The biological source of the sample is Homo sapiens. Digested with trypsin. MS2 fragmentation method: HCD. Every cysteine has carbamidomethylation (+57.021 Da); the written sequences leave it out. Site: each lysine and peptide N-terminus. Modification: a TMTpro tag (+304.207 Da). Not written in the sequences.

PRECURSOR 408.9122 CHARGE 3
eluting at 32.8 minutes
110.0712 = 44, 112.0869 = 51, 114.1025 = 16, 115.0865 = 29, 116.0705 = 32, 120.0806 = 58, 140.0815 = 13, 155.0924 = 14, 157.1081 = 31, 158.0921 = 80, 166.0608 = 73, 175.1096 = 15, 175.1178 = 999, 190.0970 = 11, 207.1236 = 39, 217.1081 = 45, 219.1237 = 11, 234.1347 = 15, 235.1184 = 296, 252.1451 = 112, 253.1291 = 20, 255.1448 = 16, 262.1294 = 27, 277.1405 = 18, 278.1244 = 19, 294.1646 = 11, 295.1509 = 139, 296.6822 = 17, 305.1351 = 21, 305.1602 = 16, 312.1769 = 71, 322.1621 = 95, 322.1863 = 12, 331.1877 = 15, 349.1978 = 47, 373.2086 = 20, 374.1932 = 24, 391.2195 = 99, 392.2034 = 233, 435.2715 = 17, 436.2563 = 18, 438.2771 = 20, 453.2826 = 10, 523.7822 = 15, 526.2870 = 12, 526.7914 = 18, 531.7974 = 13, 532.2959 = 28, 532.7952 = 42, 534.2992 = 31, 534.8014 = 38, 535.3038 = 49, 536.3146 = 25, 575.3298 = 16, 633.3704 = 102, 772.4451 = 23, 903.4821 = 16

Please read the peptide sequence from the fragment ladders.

A precursor at m/z 408.9122 with charge 3+ means a neutral mass of 1223.715 Da.

Series: y; read from: C-terminus; start: water plus a proton (19.018):
y1 175.1178: +156.1000 = R
y2 322.1863: +147.0685 = F
y3 435.2715: +113.0852 = L/I
y4 536.3146: +101.0431 = T
y5 633.3704: +97.0558 = P
Delta mass, final y ion to intact peptide (MH+): 591.35 = a gap (could be M + R, or T + W, after taking off the terminal +304.21, in either order)

The steps fix [591.35]PTLFR, where a mass stands for residues that they leave open. L = Leu or Ile.

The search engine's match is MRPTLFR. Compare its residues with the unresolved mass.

[+304.2071]-MR weighs 591.349, for the gap of 591.35.
The whole peptide comes to 1223.713 Da, against 1223.715 measured.

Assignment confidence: 0.99
Peak labels:
* 175.1178 = y1 +R
* 322.1863 = y2 +F
* 435.2715 = y3 +L
* 536.3146 = y4 +T
* 633.3704 = y5 +P
* 436.2563 = b1 +M
* 296.6822 = b2^2 +R
* 157.1081 = y1-18
* 158.0921 = y1-17
* 305.1602 = y2-17
* 575.3298 = b2-17
* 772.4451 = b4-18
* 112.0869 = R-17 immonium
* 120.0806 = F immonium